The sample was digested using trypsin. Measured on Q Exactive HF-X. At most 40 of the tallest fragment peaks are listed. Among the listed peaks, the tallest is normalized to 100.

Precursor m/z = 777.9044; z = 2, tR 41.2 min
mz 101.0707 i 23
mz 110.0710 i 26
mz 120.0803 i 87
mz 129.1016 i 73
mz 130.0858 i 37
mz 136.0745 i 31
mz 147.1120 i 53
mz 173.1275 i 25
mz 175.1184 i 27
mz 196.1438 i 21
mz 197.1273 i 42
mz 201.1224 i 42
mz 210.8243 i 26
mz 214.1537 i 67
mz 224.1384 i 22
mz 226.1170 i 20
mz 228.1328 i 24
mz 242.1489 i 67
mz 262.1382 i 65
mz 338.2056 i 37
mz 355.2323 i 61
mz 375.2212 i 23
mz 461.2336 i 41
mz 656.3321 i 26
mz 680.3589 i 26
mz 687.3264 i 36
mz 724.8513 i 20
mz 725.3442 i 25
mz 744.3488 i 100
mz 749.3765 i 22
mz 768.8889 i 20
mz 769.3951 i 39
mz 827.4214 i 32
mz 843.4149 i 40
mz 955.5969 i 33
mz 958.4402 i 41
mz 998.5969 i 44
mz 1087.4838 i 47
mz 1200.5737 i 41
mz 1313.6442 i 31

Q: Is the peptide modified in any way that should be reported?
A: Modifications to report: none.

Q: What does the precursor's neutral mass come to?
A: (m/z − 1.00728) × 2 = 1553.794 Da.

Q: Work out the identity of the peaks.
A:
147.1120  y1
461.2336  y4
687.3264  y6
744.3488  y7
843.4149  y8
958.4402  y9
1087.4838  y10
1200.5737  y11
1313.6442  y12
242.1489  b2
355.2323  b3
129.1016  y1-18
130.0858  y1-17
224.1384  b2-18
338.2056  b3-17
101.0707  a1
214.1537  a2
768.8889  p-18^2+

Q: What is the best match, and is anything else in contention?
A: QLLLEDVGPEGQEK
Posterior probability: 0.99
Competing matches: none

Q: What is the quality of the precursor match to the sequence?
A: Calc. m/z 777.9041, error +0.4 ppm.

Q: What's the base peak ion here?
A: The signal at m/z 744.3488 corresponds to y7, namely the last 7 residues (GPEGQEK), charge 1+.

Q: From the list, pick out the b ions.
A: b2 and b3.